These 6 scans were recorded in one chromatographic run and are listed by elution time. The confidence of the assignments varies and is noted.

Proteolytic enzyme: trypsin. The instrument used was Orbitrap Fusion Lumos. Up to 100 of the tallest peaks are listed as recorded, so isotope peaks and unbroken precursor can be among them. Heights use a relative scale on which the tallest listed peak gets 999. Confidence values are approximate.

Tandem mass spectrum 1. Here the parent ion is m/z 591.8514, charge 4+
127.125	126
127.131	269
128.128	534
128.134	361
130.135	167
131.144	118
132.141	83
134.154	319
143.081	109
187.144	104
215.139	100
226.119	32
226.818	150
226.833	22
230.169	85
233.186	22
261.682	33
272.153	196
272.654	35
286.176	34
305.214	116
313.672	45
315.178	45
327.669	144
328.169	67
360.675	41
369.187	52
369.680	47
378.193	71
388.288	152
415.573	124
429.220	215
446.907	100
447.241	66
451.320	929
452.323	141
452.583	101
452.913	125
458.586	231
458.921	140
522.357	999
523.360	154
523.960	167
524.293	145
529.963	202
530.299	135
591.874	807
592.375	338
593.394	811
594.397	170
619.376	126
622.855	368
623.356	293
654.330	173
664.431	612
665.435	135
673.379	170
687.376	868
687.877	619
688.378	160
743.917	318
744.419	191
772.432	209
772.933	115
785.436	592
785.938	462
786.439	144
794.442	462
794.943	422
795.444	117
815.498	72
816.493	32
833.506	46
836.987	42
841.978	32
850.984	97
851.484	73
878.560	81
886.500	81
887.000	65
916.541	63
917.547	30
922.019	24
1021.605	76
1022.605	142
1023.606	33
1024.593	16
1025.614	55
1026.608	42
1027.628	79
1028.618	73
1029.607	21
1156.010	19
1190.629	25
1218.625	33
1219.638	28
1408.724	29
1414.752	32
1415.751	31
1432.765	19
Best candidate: TGRNPQTGK(tmtpro)EITIAAAK(tmtpro)
Confidence: almost certain
Mods: a TMTpro tag on K9 and a TMTpro tag on K17
Explained peaks: 127.125 is reporter | 127.131 is reporter | 128.128 is reporter | 128.134 is reporter | 130.135 is reporter | 131.144 is reporter | 132.141 is reporter | 134.154 is reporter | 143.081 is internal AA | 187.144 is internal IT-CO | 215.139 is internal IT | 226.119 is internal PQ | 261.682 is y2^2 | 286.176 is internal TIA | 305.214 is cleaved tag | 315.178 is b3 | 327.669 is b6^2 | 328.169 is b6^2+i | 369.187 is b7-H2O^2 | 369.680 is b7-NH3^2 | 378.193 is b7^2 | 415.573 is b9^3 | 429.220 is b4 | 451.320 is y1 | 452.323 is y1+i | 458.586 is b10^3 | 458.921 is b10^3+i | 522.357 is y2 | 523.360 is y2+i | 529.963 is b12^3 | 530.299 is b12^3+i | 619.376 is internal GK(tmtpro)E | 622.855 is b9^2 | 623.356 is b9^2+i | 654.330 is b6 | 664.431 is y4 | 665.435 is y4+i | 687.376 is b10^2 | 687.877 is b10^2+i | 688.378 is b10^2+2i | 743.917 is b11^2 | 744.419 is b11^2+i | 785.436 is b12-H2O^2 | 785.938 is b12-H2O^2+i | 786.439 is b12-H2O^2+2i | 794.442 is b12^2 | 794.943 is b12^2+i | 795.444 is b12^2+2i | 816.493 is internal PQTGK(tmtpro) | 841.978 is b13-H2O^2 | 850.984 is b13^2 | 851.484 is b13^2+i | 878.560 is y6 | 886.500 is b14^2 | 887.000 is b14^2+i | 922.019 is b15^2 | 1025.614 is y14^2

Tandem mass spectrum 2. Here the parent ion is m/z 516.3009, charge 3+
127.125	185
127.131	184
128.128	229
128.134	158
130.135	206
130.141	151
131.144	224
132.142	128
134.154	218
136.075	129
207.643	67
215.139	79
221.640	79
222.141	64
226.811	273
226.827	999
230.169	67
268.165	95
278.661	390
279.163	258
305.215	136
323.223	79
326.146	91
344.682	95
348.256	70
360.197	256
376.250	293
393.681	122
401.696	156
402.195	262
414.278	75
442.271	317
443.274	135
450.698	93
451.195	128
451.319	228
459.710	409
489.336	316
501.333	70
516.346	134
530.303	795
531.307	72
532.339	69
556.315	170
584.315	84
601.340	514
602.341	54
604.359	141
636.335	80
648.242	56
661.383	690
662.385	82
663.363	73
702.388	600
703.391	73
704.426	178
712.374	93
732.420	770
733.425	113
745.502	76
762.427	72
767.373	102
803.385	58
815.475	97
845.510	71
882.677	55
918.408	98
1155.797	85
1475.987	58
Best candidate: (tmtpro)-AIN(deam)GALTAGLGQR
Confidence: almost certain
Mods: a TMTpro tag on the N-terminus and deamidation on N3
Protein's organism: Bdellovibrio bacteriovorus
Explained peaks: 127.125 is reporter | 127.131 is reporter | 128.128 is reporter | 128.134 is reporter | 130.135 is reporter | 130.141 is reporter | 131.144 is reporter | 132.142 is reporter | 134.154 is reporter | 215.139 is internal LT | 305.215 is cleaved tag | 348.256 is a1 | 360.197 is y3 | 376.250 is b1 | 489.336 is b2 | 530.303 is y5 | 531.307 is y5+i | 584.315 is y6-NH3 | 601.340 is y6 | 602.341 is y6+i | 604.359 is b3 | 661.383 is b4 | 662.385 is b4+i | 702.388 is y7 | 703.391 is y7+i | 704.426 is a5 | 732.420 is b5 | 733.425 is b5+i | 815.475 is y8 | 845.510 is b6

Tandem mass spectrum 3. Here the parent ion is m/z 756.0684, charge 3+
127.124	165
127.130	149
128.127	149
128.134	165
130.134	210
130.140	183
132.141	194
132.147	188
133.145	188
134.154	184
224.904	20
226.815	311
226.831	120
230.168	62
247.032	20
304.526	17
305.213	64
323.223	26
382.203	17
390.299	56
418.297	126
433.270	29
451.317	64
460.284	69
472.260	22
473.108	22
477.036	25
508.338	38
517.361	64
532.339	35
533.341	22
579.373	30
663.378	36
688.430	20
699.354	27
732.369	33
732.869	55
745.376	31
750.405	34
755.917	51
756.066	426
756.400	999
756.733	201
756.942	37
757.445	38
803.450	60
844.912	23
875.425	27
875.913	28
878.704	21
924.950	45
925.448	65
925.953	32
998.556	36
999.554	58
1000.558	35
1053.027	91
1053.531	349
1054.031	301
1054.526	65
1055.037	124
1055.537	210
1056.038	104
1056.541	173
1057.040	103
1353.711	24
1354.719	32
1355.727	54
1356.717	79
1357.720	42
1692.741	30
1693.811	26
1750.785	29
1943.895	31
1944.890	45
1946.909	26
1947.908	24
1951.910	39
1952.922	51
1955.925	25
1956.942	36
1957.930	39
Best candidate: (tmtpro)-IVGGGDSAAAAEASGFAGK(tmtpro), carrying a sodium ion in place of a proton (+21.982 Da) at an undetermined site
Confidence: about even
Explained peaks: 127.124 is reporter | 127.130 is reporter | 128.127 is reporter | 128.134 is reporter | 130.134 is reporter | 130.140 is reporter | 132.141 is reporter | 132.147 is reporter | 133.145 is reporter | 134.154 is reporter | 305.213 is cleaved tag | 390.299 is a1 | 418.297 is b1 | 451.317 is y1 | 508.338 is y2 | 517.361 is b2 | 579.373 is y3 | 688.430 is b5 | 732.369 is y13^2 | 732.869 is y13^2+i | 756.066 is parent^3 | 756.400 is parent^3+i | 756.733 is parent^3+2i | 803.450 is b6 | 875.425 is y17^2 | 924.950 is y18^2 | 925.448 is y18^2+i | 925.953 is y18^2+2i

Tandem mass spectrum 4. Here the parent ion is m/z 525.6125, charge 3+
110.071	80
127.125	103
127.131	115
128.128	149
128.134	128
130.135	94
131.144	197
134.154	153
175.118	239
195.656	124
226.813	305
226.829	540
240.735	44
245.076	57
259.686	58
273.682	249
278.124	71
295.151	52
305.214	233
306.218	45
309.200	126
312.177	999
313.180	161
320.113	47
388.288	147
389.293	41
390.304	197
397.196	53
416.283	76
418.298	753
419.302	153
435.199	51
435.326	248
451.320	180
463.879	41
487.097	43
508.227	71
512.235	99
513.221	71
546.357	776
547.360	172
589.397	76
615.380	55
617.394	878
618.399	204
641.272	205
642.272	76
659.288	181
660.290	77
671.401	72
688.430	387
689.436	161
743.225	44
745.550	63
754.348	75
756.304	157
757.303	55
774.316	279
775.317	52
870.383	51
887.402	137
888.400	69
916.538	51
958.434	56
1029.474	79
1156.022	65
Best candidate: (tmtpro)-IQAALDEW(diox)HR
Confidence: highly likely
Mods: a TMTpro tag on the N-terminus and dioxidation on W8
Explained peaks: 110.071 is immonium H | 127.125 is reporter | 127.131 is reporter | 128.128 is reporter | 128.134 is reporter | 130.135 is reporter | 131.144 is reporter | 134.154 is reporter | 175.118 is y1 | 245.076 is internal DE | 295.151 is y2-NH3 | 305.214 is cleaved tag | 306.218 is cleaved tag+i | 312.177 is y2 | 313.180 is y2+i | 390.304 is a1 | 418.298 is b1 | 419.302 is b1+i | 435.199 is y6-H2O^2 | 512.235 is y3-H2O | 513.221 is y3-NH3 | 546.357 is b2 | 547.360 is b2+i | 589.397 is a3 | 617.394 is b3 | 618.399 is b3+i | 641.272 is y4-H2O | 642.272 is y4-H2O+i | 659.288 is y4 | 660.290 is y4+i | 671.401 is b4-NH3 | 688.430 is b4 | 689.436 is b4+i | 756.304 is y5-H2O | 757.303 is y5-H2O+i | 774.316 is y5 | 775.317 is y5+i | 887.402 is y6 | 888.400 is y6+i | 916.538 is b6 | 958.434 is y7 | 1029.474 is y8

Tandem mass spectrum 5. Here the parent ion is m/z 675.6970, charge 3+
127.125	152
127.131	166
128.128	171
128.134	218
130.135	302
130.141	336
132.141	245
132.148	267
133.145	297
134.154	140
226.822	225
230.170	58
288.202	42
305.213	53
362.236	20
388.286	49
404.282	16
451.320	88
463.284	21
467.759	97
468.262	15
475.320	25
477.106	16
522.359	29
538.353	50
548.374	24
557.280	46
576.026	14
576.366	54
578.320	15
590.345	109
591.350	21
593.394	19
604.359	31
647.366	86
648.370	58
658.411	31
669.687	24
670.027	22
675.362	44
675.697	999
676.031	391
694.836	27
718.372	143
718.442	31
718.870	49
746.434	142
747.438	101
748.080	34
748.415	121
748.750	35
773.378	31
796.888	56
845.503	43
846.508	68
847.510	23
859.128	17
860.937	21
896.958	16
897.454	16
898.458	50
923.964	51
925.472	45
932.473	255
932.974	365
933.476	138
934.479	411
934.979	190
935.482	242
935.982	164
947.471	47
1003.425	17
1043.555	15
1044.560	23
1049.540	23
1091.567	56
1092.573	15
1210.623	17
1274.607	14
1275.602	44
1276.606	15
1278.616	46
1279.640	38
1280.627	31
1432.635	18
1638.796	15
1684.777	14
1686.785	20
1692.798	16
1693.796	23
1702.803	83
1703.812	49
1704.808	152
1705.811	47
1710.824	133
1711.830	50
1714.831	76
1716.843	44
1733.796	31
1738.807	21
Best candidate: unidentified

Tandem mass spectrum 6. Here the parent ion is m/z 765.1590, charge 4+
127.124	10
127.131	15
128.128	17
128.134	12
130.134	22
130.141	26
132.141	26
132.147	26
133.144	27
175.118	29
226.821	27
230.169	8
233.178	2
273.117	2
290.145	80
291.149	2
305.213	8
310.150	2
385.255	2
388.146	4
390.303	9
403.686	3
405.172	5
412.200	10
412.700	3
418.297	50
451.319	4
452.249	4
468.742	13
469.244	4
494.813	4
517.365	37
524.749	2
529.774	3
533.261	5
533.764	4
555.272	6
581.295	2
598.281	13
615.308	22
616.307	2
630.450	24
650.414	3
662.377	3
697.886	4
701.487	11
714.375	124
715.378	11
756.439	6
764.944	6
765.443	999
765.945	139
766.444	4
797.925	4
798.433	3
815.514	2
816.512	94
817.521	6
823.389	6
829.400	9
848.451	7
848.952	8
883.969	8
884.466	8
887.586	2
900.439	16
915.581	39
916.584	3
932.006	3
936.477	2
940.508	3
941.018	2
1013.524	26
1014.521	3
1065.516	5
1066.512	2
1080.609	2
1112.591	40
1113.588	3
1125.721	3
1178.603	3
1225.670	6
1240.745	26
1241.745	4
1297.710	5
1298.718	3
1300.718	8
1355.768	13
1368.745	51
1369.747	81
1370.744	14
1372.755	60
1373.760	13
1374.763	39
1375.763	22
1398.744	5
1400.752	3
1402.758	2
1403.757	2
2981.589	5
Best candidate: (tmtpro)-M(ox)EQNLELLATAETW(kyn)DNGK(tmtpro)PIR
Confidence: about even
Explained peaks: 127.124 is reporter | 127.131 is reporter | 128.128 is reporter | 128.134 is reporter | 130.134 is reporter | 130.141 is reporter | 132.141 is reporter | 132.147 is reporter | 133.144 is reporter | 175.118 is y1 | 305.213 is cleaved tag | 385.255 is y3 | 452.249 is b1 | 494.813 is y6^2 | 581.295 is b2 | 697.886 is y9^2 | 797.925 is y11^2 | 798.433 is y11^2+i | 823.389 is b4 | 848.451 is y12^2 | 848.952 is y12^2+i | 883.969 is y13^2 | 884.466 is y13^2+i | 932.006 is y14-NH3^2 | 936.477 is b5 | 940.508 is y14^2 | 941.018 is y14^2+i | 1065.516 is b6 | 1066.512 is b6+i | 1178.603 is b7 | 1298.718 is b9-CH4SO